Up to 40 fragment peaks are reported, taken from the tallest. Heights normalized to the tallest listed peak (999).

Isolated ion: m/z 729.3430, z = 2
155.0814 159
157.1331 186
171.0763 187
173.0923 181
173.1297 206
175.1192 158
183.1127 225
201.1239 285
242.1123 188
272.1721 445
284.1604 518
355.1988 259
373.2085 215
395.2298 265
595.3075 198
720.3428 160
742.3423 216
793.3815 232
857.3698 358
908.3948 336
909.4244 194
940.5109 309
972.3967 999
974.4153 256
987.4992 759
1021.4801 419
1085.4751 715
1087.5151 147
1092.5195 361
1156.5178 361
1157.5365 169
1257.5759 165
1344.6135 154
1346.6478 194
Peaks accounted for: 395.2298: y3 +FTK; 595.3075: y5 +EA; 742.3423: y6 +M(ox); 857.3698: y7 +D; 972.3967: y8 +D; 1085.4751: y9 +I; 1156.5178: y10 +A; 1257.5759: y11 +T; 1344.6135: y12 +S; 201.1239: b2 +IS; 373.2085: b4 +TA; 908.3948: y8-CH4SO; 1021.4801: y9-CH4SO; 1092.5195: y10-CH4SO; 183.1127: b2-H2O; 284.1604: b3-H2O; 355.1988: b4-H2O; 974.4153: b9-H2O; 173.1297: a2; 720.3428: prec-H2O 2+; 155.0814: internal TA-H2O; 173.0923: internal TA
Proposed sequence: ISTAIDDM(ox)EAFTK
How sure: 99%
Modifications: oxidation on M8; Monoisotopic mass: 1456.6756 Da; Error: -2.8 ppm; Explained intensity: 69%; Backbone bonds with an ion: 9 of 12; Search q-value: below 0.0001; Source protein: Deoxynucleoside triphosphate triphosphohydrolase SAMHD1 (Samhd1, Q60710); Order not fixed by the main ion series: E9-A10, F11-K13

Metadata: The sample material stems from Mus musculus. Protein digestion was performed with trypsin. These are HCD spectra acquired on Orbitrap Exploris 480.